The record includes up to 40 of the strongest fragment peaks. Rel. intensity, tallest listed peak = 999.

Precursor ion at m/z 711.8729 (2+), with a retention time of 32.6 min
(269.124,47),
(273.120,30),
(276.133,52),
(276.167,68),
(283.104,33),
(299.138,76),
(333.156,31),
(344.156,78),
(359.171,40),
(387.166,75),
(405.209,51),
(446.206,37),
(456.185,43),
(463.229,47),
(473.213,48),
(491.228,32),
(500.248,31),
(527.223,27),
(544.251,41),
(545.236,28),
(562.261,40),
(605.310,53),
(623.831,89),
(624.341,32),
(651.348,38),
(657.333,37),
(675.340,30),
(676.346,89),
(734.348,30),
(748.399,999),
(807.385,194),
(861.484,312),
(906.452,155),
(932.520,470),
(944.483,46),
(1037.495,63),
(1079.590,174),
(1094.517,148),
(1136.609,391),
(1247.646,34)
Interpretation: ASQGFALPFVETR, 99%
Mods: none; Formula: C65H99N17O19; Matched intensity: 73%; Bonds covered: 8 of 12; Taxon: Myxococcus xanthus; Measured neutral mass: 1421.731 Da; Stretches of unproven order: A1-Q3, F9-V10, T12-R13
Ions assigned: 276.167 -> y2+ | 405.209 -> y3+ | 651.348 -> y5+ | 748.399 -> y6+ | 861.484 -> y7+ | 932.520 -> y8+ | 1079.590 -> y9+ | 1136.609 -> y10+ | 344.156 -> b4+ | 491.228 -> b5+ | 562.261 -> b6+ | 675.340 -> b7+ | 1247.646 -> y11-NH3+ | 623.831 -> y11-H2O++ | 269.124 -> b3-H2O+ | 473.213 -> b5-H2O+ | 544.251 -> b6-H2O+ | 545.236 -> b6-NH3+ | 657.333 -> b7-H2O+ | 463.229 -> a5+ | 273.120 -> int(SQG) | 276.133 -> int(GFA) | 333.156 -> int(QGF)
Apparently also in the isolation window: GSDAGMVMAELMGR, 2+, precursor 712.82. Ions: 605.310 -> y5+ | 676.346 -> y6+ | 807.385 -> y7+ | 906.452 -> y8+ | 1037.495 -> y9+ | 1094.517 -> y10+

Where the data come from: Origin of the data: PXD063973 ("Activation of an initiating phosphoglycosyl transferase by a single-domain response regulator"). Biological source: Myxococcus xanthus DK 1622. Experimental condition: strain: DK1622 background; material: cells. For digestion, trypsin was used. Fragmentation: HCD; instrument: Orbitrap Exploris 480.